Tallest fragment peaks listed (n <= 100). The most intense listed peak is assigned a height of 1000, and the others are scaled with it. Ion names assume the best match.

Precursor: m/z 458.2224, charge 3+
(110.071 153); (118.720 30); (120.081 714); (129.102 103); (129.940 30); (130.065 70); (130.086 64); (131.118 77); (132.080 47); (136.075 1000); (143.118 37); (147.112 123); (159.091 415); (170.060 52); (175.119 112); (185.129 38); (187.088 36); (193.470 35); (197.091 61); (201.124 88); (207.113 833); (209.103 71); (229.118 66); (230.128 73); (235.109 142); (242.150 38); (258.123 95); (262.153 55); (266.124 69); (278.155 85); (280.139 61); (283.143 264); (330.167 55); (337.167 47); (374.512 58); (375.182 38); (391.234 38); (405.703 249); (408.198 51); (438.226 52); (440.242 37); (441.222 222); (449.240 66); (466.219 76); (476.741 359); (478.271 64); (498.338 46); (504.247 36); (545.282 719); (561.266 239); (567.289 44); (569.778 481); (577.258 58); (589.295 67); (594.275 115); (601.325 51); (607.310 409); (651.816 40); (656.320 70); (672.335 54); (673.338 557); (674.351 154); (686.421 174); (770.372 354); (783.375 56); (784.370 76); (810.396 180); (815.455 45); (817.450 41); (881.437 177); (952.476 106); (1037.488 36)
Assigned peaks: 175.12 [y1 +R], 262.15 [y2 +S], 545.28 [y4 +PW], 673.34 [y5 +Q], 810.40 [y6 +H], 405.70 [y6++], 881.44 [y7 +A], 441.22 [y7++], 952.48 [y8 +A], 476.74 [y8++], 569.78 [y9++ +W], 235.11 [b2 +AY], 656.32 [y5-NH3], 561.27 [y9-NH3++], 207.11 [a2], 209.10 [int(AH)], 230.13 [int(WA-CO)], 258.12 [int(WA)], 266.12 [int(HQ)], 280.14 [int(AAH)], 408.20 [int(AAHQ)], 466.22 [int(WAAH)], 110.07 [imm(H)], 136.08 [imm(Y)], 159.09 [imm(W)]
Shortlist:
1. AYWAAHQPWSR (firm)
Calculated mass: 1371.6473 Da; Error: -1.4 ppm; Cleavages seen: 8 of 10; From protein: Bone marrow proteoglycan (PRG2, P13727); Organism: Homo sapiens; Neutral mass: 1371.645 Da; Order not shown by the fragments: A1-Y2, P8-W9

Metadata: organism=Homo sapiens. Proteomic analysis of colon biopsy tissue from ulcerative colitis patients, comparing responders and non-responders to infliximab, and severe versus mild disease without infliximab history. The aim is to identify candidate drug targets and predictors of non-response to infliximab. Recorded for this sample: material: colon biopsy tissue; clinical group: severe ulcerative colitis; treatment: none (no infliximab history). Cleaved with trypsin. Instrument and fragmentation method: Orbitrap Exploris 480, HCD.